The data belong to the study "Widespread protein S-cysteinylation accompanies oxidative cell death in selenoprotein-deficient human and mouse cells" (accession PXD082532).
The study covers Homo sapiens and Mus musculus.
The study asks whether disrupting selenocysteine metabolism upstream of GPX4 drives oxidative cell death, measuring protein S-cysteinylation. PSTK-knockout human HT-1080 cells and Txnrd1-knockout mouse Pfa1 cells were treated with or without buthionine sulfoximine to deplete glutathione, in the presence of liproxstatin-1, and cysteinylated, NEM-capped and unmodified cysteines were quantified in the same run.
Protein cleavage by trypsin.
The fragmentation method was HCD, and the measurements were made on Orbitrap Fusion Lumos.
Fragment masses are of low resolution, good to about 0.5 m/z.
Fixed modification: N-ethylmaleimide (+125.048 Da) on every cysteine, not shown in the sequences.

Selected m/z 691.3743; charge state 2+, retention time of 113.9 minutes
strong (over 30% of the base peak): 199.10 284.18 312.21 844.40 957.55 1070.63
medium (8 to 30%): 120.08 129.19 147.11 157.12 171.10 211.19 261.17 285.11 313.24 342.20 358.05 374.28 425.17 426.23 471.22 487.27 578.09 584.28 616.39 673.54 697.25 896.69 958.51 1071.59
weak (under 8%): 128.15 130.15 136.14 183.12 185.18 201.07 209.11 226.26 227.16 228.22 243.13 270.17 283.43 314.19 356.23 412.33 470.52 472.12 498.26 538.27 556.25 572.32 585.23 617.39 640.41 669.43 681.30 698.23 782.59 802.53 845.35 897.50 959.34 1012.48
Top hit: [+26.0157]-DGIILCELINK, 85%
PTMs: an acetaldehyde adduct on the N-terminus
Monoisotopic mass: 1380.7323 Da
Mass error: +1.3 ppm
Share of listed intensity explained: 61%
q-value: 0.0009
Residues whose order the peaks leave open: D1-G2
Peak annotations: 129.19 -> y1-H2O | 147.11 -> y1 | 171.10 -> a2 | 199.10 -> b2 | 243.13 -> y2-H2O | 261.17 -> y2 | 284.18 -> a3 | 312.21 -> b3 | 356.23 -> y3-H2O | 374.28 -> y3 | 425.17 -> b4 | 426.23 -> b4 M+1 | 487.27 -> y4 | 538.27 -> b5 | 616.39 -> y5 | 844.40 -> y6 | 845.35 -> y6 M+1 | 957.55 -> y7 | 958.51 -> y7 M+1 | 1070.63 -> y8 | 1071.59 -> y8 M+1